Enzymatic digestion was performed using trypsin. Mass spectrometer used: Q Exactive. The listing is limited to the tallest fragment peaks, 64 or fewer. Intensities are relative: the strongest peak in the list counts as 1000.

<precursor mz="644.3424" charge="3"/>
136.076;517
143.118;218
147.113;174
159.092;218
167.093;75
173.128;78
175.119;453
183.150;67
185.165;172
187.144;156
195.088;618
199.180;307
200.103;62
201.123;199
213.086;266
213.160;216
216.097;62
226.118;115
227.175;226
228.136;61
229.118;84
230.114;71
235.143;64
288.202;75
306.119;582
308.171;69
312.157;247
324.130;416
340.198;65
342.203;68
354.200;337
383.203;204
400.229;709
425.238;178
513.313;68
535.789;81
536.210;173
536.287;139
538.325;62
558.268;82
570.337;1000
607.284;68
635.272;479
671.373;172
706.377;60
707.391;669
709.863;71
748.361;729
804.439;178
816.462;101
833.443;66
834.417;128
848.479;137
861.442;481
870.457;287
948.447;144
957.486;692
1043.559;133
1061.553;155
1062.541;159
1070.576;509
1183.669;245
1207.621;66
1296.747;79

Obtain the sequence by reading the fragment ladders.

The precursor is at m/z 644.3424, its charge is 3+, and its neutral mass is 1930.005 Da.

The y-ion series, read from the C-terminus, with a start of 19.018 (water plus a proton):
y1 175.119: +156.101 = R
y3 400.229: +225.110 = a mass that would fit P + Q
y4 513.313: +113.084 = L/I
y5 570.337: +57.024 = G
y6 707.391: +137.054 = H
y7 870.457: +163.066 = Y
y8 957.486: +87.029 = S
y9 1070.576: +113.090 = L/I
y10 1183.669: +113.093 = L/I
y11 1296.747: +113.078 = L/I
From the end of the y ladder to the whole peptide (MH+): 634.27 = a gap of unknown composition

Beginning at a proton (1.007), read the b ions from the N-terminus:
b2 195.088: +194.081 = a mass that would fit G + H
b3 324.130: +129.042 = E
b5 536.210: +212.080 = a mass that would fit D + P
b6 635.272: +99.062 = V
b7 748.361: +113.089 = L/I
b8 861.442: +113.081 = L/I
b10 1061.553: +200.111 = a mass that would fit L/I + S, or T + V

Reading, N- to C-terminus: [194.081 Da]E[212.080 Da]VLLLSYHGL[225.110 Da]R (unresolved stretches are given as masses). Read L as L or I.

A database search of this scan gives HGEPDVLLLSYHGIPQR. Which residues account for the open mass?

- HG: calculated 194.080, observed 194.081
- PD: calculated 212.080, observed 212.080
- PQ: calculated 225.111, observed 225.110
Total: 1930.006 Da calculated, 1930.005 Da from the precursor.

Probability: 99%
Fragment matches: {"570.337": "y5+", "748.361": "b7+", "400.229": "y3+", "957.486": "y8+", "707.391": "y6+", "195.088": "b2+", "306.119": "b3-H2O+", "136.076": "Imm-Y", "1070.576": "y9+", "861.442": "b8+", "635.272": "b6+", "175.119": "y1+", "324.130": "b3+", "354.200": "y6++", "199.180": "internal LL-CO", "870.457": "y7+", "213.086": "internal PD", "312.157": "internal PDV", "1183.669": "y10+", "227.175": "internal LL", "213.160": "internal VL", "383.203": "y3-NH3+", "201.123": "internal LS", "425.238": "internal PDVL", "804.439": "y14++", "536.210": "b5+", "185.165": "internal VL-CO", "1061.553": "b10+", "1043.559": "b10-H2O+", "226.118": "internal PQ", "535.789": "y9++", "1296.747": "y11+", "173.128": "internal LS-CO", "167.093": "a2+", "709.863": "b13++", "308.171": "internal HGI", "513.313": "y4+", "607.284": "a6+", "538.325": "internal PDVLL"}